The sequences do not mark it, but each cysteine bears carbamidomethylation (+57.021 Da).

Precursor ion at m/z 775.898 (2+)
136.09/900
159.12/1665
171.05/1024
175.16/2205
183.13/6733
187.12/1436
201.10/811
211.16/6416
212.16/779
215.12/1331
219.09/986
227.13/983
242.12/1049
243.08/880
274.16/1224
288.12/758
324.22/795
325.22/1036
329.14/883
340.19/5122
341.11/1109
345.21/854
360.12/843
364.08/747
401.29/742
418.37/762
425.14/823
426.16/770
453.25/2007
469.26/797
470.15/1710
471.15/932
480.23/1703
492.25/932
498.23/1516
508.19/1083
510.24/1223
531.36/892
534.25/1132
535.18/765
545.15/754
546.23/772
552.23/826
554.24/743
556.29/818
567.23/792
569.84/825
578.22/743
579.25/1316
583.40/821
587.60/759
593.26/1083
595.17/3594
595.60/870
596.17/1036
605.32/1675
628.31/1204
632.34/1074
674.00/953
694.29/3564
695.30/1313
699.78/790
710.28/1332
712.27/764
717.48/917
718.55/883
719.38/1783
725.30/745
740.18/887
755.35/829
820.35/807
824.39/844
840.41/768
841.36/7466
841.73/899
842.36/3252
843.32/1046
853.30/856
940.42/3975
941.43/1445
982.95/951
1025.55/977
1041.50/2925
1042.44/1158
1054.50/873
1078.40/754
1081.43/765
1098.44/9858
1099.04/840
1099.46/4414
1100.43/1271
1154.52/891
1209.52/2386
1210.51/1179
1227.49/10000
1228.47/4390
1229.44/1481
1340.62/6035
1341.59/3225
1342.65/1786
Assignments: y1 +R (175.16); y4 +MSD (508.19); y5 +S (595.17); y6 +V (694.29); y7 +F (841.36); y8 +V (940.42); y9 +T (1041.50); y10 +G (1098.44); y11 +E (1227.49); y12 +L (1340.62); y13²⁺ +P (719.38); b2 +LP (211.16); b3 +L (324.22); b4 +E (453.25); b5 +G (510.24); b7 +TV (710.28); y3-NH3 (360.12); y5-NH3 (578.22); y10-NH3 (1081.43); y11-H2O (1209.52); b5-H2O (492.25); b6-H2O (593.26); b8-NH3 (840.41); b10-H2O (1025.55); a2 (183.13); a6 (583.40); y6 isotope (695.30); y8 isotope (941.43); y9 isotope (1042.44); y11 isotope (1228.47); y12 isotope (1341.59)
Best match: LPLEGTVFVSMSDR, almost certain
Elemental formula: C68H111N17O22S
Bonds covered: 11 of 13
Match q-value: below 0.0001
Taxon: Trichodesmium erythraeum
Residues the ladder does not order: M11-D13

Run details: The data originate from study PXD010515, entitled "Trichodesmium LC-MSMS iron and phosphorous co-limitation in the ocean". Taxon: Trichodesmium erythraeum IMS101. The sample was digested using trypsin. The mass spectrometer used for acquisition was Orbitrap Fusion. The fragment scans are low resolution (about ±0.5 m/z).